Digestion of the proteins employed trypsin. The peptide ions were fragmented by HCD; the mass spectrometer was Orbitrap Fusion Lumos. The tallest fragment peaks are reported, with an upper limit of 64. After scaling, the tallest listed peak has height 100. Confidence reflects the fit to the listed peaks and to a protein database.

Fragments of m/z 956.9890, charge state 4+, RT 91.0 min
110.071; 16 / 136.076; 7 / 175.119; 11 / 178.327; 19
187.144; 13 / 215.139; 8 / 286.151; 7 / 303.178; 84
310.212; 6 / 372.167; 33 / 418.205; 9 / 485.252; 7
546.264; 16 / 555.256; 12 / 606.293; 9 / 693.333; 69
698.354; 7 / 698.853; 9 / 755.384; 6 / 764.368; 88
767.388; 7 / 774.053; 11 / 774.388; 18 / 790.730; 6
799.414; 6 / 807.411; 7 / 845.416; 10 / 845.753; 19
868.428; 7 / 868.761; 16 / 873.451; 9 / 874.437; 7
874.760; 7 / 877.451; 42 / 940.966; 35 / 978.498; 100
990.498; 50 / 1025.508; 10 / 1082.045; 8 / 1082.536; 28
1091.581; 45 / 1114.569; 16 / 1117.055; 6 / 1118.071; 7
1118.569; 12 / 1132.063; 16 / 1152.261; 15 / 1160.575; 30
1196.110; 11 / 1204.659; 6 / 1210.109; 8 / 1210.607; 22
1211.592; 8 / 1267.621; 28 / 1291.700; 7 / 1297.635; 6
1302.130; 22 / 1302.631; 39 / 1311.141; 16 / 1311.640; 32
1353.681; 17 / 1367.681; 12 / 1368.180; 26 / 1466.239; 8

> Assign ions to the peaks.
y1+ +R (175.119), y2+ +Q (303.178), y3+ +D (418.205), y4+ +Q (546.264), y5+ +F (693.333), y6+ +A (764.368), y7+ +L (877.451), y8+ +T (978.498), y9+ +I (1091.581), y10+ +L (1204.659), y11+ +S (1291.700), b3+ +YAH (372.167), b4+ +L (485.252), b7+ +SAR (799.414), b10+ +PAD (1082.536), b11++ +E (606.293), b13++ +IA (698.354), b17++ (940.966), b18++ +V (990.498), b20++ +PW (1132.063), b21++ +G (1160.575), b21+++ (774.053), b22++ +V (1210.109), b23++ +D (1267.621), b23+++ (845.416), b24++ +S (1311.141), b24+++ (874.437), b25++ +L (1367.681), y2-NH3+ (286.151), b24-H2O++ (1302.130), b24-NH3++ (1302.631), b27-NH3++ (1466.239), internal IT-CO (187.144), internal IT (215.139), internal PWGVD (555.256), immonium H (110.071), immonium Y (136.076), b13++ isotope (698.853), b21+++ isotope (774.388), b23+++ isotope (845.753), b22++ isotope (1210.607), b24++ isotope (1311.640), b25++ isotope (1368.180)

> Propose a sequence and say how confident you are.
YAHLSARPADEIAVDRDVPWGVDSLITLAFQDQR - 99%

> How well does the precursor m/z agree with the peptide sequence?
Calculated m/z 956.9893 implies an error of -0.3 ppm.

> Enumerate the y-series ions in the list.
y1, y2, y3, y4, y5, y6, y7, y8, y9, y10 and y11.

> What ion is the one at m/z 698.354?
The ion b13++ accounts for m/z 698.354: the first 13 residues (YAHLSARPADEIA), charge 2+.